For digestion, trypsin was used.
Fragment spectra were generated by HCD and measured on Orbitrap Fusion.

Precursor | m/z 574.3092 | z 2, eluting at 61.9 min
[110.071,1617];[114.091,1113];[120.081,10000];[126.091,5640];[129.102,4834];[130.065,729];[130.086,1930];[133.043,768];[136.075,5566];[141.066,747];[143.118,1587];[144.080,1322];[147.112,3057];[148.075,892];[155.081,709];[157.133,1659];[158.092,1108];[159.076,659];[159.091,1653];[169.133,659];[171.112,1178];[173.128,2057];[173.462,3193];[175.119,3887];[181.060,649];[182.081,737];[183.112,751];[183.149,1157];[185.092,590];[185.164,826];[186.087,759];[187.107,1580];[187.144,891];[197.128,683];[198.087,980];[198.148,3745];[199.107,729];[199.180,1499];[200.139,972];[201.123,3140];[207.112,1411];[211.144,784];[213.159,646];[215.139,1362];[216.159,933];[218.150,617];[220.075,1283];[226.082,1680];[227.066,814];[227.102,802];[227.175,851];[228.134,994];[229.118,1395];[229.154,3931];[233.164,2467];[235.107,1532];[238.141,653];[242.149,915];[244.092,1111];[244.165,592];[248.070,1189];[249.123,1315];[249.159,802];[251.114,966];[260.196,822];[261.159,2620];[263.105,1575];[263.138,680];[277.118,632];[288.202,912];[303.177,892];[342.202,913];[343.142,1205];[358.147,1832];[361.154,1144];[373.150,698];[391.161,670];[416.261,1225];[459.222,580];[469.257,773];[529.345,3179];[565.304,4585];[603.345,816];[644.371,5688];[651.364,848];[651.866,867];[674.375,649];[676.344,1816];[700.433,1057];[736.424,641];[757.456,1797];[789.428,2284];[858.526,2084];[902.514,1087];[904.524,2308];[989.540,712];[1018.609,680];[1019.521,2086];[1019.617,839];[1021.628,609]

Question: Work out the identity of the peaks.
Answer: [(175.119, "y1"), (303.177, "y2"), (416.261, "y3"), (529.345, "y4"), (644.371, "y5"), (757.456, "y6"), (904.524, "y7"), (244.092, "b2"), (391.161, "b3"), (158.092, "y1-NH3"), (226.082, "b2-H2O"), (227.066, "b2-NH3"), (373.150, "b3-H2O"), (565.304, "parent-H2O²⁺"), (342.202, "int. IDL"), (120.081, "immonium F")]

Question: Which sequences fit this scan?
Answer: QDFIDLLQR
Conf.: confident